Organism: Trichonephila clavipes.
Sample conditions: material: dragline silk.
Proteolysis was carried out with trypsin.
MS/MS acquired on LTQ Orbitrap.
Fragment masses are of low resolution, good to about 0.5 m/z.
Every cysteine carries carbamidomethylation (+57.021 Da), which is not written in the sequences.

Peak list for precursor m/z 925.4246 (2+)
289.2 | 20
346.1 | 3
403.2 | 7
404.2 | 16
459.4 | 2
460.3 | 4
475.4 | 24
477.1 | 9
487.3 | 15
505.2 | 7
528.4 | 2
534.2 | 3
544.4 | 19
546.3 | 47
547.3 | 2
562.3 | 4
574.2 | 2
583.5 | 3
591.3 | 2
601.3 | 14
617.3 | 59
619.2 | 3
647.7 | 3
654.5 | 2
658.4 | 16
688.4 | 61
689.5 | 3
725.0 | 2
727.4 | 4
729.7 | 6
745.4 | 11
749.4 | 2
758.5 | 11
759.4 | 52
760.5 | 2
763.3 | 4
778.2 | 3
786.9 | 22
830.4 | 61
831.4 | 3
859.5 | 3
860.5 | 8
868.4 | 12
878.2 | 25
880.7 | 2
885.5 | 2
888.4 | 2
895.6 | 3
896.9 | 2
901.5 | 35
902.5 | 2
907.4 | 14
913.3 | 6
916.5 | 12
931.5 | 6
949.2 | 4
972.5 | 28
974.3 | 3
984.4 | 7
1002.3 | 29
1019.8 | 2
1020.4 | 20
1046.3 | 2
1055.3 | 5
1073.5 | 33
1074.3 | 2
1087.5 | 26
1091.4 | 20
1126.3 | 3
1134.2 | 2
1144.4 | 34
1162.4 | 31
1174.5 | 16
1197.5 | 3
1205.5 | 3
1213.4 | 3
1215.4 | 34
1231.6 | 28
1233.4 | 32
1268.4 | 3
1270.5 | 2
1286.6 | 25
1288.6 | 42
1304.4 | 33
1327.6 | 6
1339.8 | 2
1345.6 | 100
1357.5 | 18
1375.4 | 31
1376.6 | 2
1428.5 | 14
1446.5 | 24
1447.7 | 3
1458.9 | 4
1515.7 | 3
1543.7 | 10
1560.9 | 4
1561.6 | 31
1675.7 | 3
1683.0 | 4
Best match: GGYGGLGGGSDAAAAAAAADGGR (prob. 50%); alternatively GGYGGIGGGSDAAAAAAAADGGR (prob. 50%)
Mass alone cannot separate the I and L versions.
Ion assignments, assuming the first:
y3	289.2
y4	404.2
y5	475.4
a6	477.1
b6-H2O	487.3
b6	505.2
a7	534.2
b7-H2O or y13++	544.4
y6	546.3
y6 isotope	547.3
b7	562.3
a8	591.3
b8-H2O	601.3
y7	617.3
b8	619.2
b9-H2O	658.4
y8	688.4
y8 isotope	689.5
b10-H2O	745.4
y19++	758.5
y9	759.4
y9 isotope	760.5
b10	763.3
y20++	786.9
y10	830.4
y10 isotope	831.4
y21++	868.4
b11	878.2
y22++	896.9
y11	901.5
y11 isotope	902.5
precursor-H2O++	916.5
b12-H2O	931.5
b12	949.2
y12	972.5
b13-H2O	1002.3
b13	1020.4
b14-H2O	1073.5
b14-H2O isotope	1074.3
y13	1087.5
b14	1091.4
b15	1162.4
y14	1174.5
y15-H2O	1213.4
y15	1231.6
b16	1233.4
y16-H2O	1270.5
b17-H2O	1286.6
y16	1288.6
b17	1304.4
y17-H2O	1327.6
y17	1345.6
b18-H2O	1357.5
b18	1375.4
b18 isotope	1376.6
b19-H2O	1428.5
b19	1446.5
y18	1458.9
y19	1515.7
b20-H2O	1543.7
b20	1561.6
b22	1675.7